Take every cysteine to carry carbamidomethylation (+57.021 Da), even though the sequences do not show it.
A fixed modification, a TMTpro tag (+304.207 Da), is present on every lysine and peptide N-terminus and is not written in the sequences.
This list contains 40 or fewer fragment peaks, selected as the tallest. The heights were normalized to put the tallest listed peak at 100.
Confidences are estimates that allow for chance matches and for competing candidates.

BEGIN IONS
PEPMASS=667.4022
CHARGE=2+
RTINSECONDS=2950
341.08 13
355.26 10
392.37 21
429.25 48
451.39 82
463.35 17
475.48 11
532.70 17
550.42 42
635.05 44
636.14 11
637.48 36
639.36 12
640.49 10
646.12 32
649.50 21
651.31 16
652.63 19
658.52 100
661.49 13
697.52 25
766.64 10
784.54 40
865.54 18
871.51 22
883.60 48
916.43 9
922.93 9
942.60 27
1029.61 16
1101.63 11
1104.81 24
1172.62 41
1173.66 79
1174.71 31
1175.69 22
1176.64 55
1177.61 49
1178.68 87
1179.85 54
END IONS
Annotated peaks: 392.37 -> b(1) | 451.39 -> y(1) | 463.35 -> b(2) | 550.42 -> y(2) or b(3) | 637.48 -> y(3) | 658.52 -> precursor-18^2+ | 697.52 -> b(4) | 784.54 -> y(4) | 865.54 -> b(6)-18 | 871.51 -> y(5) | 883.60 -> b(6) | 942.60 -> y(6)
Proposed peptides:
1) SASFSVK, probability 99%
Molecular formula: C48[13C]14H102N10[15N]4O17 | Calculated mass: 1332.7898 Da | Matched intensity: 38% | Backbone bonds with an ion: 5 of 6 | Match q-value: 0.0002 | Protein match: Calmodulin-regulated spectrin-associated protein 2 (CAMSAP2, Q08AD1) | Protein positions: 978-984

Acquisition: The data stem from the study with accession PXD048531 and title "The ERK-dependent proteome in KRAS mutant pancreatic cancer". The sample under study is from Homo sapiens. Conditions of this sample: material: cultured cells; health: pancreatic ductal adenocarcinoma (KRAS mutant); extract: total peptides (global proteome); multiplexed conditions: SCH772984 1 uM vs vehicle (DMSO), 1 h and 24 h; fraction: 16. The proteins had been digested by trypsin. Recorded with CID fragmentation (instrument: Orbitrap Fusion Lumos). Fragment masses are of low resolution, good to about 0.5 m/z.